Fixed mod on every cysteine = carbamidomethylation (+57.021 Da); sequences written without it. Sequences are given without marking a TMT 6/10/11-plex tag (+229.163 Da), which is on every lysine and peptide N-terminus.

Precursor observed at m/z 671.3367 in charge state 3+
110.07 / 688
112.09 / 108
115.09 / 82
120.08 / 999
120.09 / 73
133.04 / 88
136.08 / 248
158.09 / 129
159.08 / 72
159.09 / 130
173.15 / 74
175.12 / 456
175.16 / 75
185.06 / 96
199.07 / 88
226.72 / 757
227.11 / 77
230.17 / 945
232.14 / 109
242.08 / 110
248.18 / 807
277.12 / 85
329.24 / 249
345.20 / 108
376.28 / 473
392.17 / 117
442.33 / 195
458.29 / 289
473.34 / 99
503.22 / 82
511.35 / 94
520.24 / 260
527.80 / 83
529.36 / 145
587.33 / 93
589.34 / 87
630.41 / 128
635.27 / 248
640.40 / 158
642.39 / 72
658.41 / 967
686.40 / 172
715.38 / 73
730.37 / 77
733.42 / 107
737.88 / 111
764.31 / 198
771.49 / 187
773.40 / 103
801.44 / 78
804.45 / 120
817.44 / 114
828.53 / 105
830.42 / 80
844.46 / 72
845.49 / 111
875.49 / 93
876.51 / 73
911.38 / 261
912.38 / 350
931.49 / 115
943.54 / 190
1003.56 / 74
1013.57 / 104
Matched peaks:
y1 +R 175.12
y2 +G 232.14
y3 +C 392.17
y4 +Q 520.24
y5 +D 635.27
y6 +E 764.31
y7 +F 911.38
b1 +V 329.24
b2 +I 442.33
b3 +S 529.36
b4 +E 658.41
b5 +L 771.49
b6 +G 828.53
b7 +D 943.54
y1-NH3 158.09
y4-NH3 503.22
b3-H2O 511.35
b4-H2O 640.40
a4 630.41
imm R-NH3 112.09
imm F 120.08
imm C(cam) 133.04
whole tag 230.17
Likeliest peptide: VISELGDSAFEDQCGR
Reliability: 99%
Also possible: none in contention
Calculated monoisotopic mass: 2010.9520 Da; Error: +18.0 ppm; Explained intensity: 49%; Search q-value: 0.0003; Observed mass: 2010.988 Da; Order taken from the database: S8-A9

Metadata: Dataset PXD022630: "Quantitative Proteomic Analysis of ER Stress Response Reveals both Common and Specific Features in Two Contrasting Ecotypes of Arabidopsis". The sample comes from Arabidopsis thaliana. Proteins were subjected to digestion with trypsin. Instrument used: Q Exactive. Fragmentation used: HCD.